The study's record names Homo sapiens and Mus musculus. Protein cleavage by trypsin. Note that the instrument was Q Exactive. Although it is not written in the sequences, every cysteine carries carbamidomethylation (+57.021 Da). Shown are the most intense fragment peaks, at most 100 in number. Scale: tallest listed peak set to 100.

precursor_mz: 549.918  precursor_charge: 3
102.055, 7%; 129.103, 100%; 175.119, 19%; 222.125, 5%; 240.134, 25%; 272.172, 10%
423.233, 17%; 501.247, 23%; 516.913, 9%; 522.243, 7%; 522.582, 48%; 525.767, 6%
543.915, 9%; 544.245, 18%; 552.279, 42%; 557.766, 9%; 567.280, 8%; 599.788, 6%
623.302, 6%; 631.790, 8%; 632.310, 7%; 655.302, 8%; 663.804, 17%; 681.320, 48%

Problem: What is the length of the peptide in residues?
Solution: The peptide is 13 residues long.

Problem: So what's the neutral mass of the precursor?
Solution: 1646.732 Da; that is (m/z − 1.00728) times 3.

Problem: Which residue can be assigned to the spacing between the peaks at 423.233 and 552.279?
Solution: The match is glutamate (E): gap 129.046, residue mass 129.043.

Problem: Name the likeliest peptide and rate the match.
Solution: EKEM(ox)ASM(ox)KEEFTR - 99%

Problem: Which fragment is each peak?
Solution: 102.055 a1, 175.119 y1, 240.134 b2-H2O, 423.233 y3, 522.243 y8++, 525.767 y9-CH4SO++, 543.915 p-H2O+++, 544.245 p-NH3+++, 552.279 y4, 557.766 y9++, 681.320 y5